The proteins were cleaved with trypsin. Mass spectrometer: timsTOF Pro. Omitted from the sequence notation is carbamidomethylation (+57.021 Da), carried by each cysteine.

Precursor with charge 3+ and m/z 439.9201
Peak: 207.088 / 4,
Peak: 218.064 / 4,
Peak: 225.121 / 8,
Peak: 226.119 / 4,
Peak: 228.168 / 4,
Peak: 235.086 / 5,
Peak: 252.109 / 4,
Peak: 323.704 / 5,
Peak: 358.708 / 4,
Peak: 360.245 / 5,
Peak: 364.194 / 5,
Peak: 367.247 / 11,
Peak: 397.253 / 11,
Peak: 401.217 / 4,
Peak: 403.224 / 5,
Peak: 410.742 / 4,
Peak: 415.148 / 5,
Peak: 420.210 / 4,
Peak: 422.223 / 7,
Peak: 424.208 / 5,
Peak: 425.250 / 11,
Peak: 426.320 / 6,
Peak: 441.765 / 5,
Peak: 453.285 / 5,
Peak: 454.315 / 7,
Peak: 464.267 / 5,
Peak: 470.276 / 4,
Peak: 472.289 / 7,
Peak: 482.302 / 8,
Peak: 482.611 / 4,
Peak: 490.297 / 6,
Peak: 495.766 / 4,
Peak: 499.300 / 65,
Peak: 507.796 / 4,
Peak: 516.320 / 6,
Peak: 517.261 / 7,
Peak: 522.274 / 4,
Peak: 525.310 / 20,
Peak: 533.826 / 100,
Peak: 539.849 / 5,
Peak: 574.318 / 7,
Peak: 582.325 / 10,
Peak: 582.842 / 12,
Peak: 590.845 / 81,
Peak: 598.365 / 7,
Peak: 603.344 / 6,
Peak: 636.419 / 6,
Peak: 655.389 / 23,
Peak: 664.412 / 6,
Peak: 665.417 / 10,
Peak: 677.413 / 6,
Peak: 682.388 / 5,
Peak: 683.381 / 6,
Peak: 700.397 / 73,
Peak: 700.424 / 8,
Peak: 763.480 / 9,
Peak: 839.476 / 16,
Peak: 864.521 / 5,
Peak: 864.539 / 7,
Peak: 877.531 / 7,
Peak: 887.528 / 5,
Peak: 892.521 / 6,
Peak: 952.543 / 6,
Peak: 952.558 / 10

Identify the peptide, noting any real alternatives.
* HNPIRPSIVER (prob. 99%)

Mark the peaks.
b2-NH3 (235.086), b2 (252.109), int(PIR) (367.247), y3 (403.224), b9^2+ (507.796), y4 (516.320), y9-NH3^2+ (525.310), y9^2+ (533.826), y10-NH3^2+ (582.325), y10^2+ (590.845), y5 (603.344), int(PIRPSI) (664.412), y6-H2O (682.388), y6-NH3 (683.381), y6 (700.397), y7-NH3 (839.476), y8-NH3 (952.558)

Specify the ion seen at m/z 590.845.
At m/z 590.845: y10^2+, corresponding to the last 10 residues (NPIRPSIVER), charge 2+.

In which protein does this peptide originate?
AP-1 complex subunit gamma (EDS130_LOCUS9428, A0A813Z6F5, Adineta ricciae), residues 611 to 621; the same sequence is also encoded elsewhere (other genes: 2).

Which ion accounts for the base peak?
The ion observed at m/z 533.826 is y9^2+. It represents the last 9 residues (PIRPSIVER), charge 2+.

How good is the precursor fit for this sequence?
Calc. m/z 439.9177, error +5.4 ppm.